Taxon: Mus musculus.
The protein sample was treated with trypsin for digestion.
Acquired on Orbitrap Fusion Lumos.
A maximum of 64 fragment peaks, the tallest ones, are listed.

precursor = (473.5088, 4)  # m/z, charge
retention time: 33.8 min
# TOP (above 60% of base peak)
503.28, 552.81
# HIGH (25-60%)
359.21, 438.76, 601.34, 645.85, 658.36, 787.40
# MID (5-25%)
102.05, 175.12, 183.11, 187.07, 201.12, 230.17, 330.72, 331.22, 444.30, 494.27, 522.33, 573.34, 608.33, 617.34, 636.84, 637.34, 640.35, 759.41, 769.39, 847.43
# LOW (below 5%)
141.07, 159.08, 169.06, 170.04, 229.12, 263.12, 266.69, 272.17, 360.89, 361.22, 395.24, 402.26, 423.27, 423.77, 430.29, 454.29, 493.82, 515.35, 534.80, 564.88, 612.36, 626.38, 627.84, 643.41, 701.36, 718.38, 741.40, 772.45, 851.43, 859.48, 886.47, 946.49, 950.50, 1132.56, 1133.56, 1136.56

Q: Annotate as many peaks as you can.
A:
| m/z | ion |
|---|---|
| 175.12 | y_1 +R |
| 266.69 | y_2(2+) +K(tmt) |
| 330.72 | y_3(2+) +Q |
| 395.24 | y_4(2+) +E |
| 438.76 | y_5(2+) +S |
| 503.28 | y_6(2+) +E |
| 552.81 | y_7(2+) +V |
| 617.34 | y_8(2+) +E |
| 645.85 | y_9(2+) +G |
| 359.21 | b_1 +(tmt)-E |
| 601.34 | b_3 +LE |
| 658.36 | b_4 +G |
| 787.40 | b_5 +E |
| 886.47 | b_6 +V |
| 515.35 | y_2-NH3 |
| 643.41 | y_3-NH3 |
| 772.45 | y_4-NH3 |
| 859.48 | y_5-NH3 |
| 494.27 | y_6-H2O(2+) |
| 608.33 | y_8-H2O(2+) |
| 636.84 | y_9-H2O(2+) |
| 701.36 | y_10-H2O(2+) |
| 454.29 | b_2-H2O |
| 640.35 | b_4-H2O |
| 769.39 | b_5-H2O |
| 331.22 | a_1 |
| 444.30 | a_2 |
| 573.34 | a_3 |
| 759.41 | a_5 |
| 159.08 | internal EG-CO |
| 169.06 | internal EG-H2O |
| 187.07 | internal EG |
| 201.12 | internal EV-CO |
| 229.12 | internal EV |
| 102.05 | immonium E |
| 230.17 | whole tag |
| 637.34 | y_9-H2O(2+) isotope |

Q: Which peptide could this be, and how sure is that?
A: (tmt)-ELEGEVESEQK(tmt)R (prob. 99%)

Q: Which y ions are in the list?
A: y1, y2, y3, y4, y5, y6, y7, y8 and y9.

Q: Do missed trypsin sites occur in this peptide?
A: 1, namely after K11.

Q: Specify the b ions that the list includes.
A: b1, b3, b4, b5 and b6.

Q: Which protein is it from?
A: Myosin-2 (Myh2, G3UW82), residues 1828 to 1839.